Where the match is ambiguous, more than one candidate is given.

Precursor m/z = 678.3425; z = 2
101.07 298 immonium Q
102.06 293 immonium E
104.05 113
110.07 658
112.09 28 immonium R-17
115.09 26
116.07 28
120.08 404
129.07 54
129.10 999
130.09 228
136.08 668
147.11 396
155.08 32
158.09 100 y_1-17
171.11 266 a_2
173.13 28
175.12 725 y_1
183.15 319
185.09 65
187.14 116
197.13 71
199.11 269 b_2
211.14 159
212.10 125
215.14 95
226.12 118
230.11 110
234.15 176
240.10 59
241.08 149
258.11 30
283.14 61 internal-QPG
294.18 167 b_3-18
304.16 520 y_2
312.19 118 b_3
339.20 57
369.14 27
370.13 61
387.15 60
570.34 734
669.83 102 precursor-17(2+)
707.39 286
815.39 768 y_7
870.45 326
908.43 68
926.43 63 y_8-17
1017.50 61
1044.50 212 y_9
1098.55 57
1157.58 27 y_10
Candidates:
1. TPLTQPGLEDER (confidence 90%)
Modifications: none
Chemical formula: C57H94N16O22
Bond coverage: 5 of 11
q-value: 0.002
Measured neutral mass: 1354.670 Da
Order not fixed by the main ion series: T1-P2, T4-Q5, P6-D10

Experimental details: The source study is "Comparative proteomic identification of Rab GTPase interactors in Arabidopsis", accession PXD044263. Sampled organism(s): Arabidopsis thaliana. Sample conditions: strain: Col-0; material: roots; treatment: naphthyl acetic acid; dose: 5 µM; time: 3 days after treatment (17 days growth); medium: 0.3x Murashige and Skoog, 1% sucrose, liquid; extract: anti-GFP co-immunoprecipitation of crosslinked microsomes. Protease: trypsin. Instrument | Q Exactive.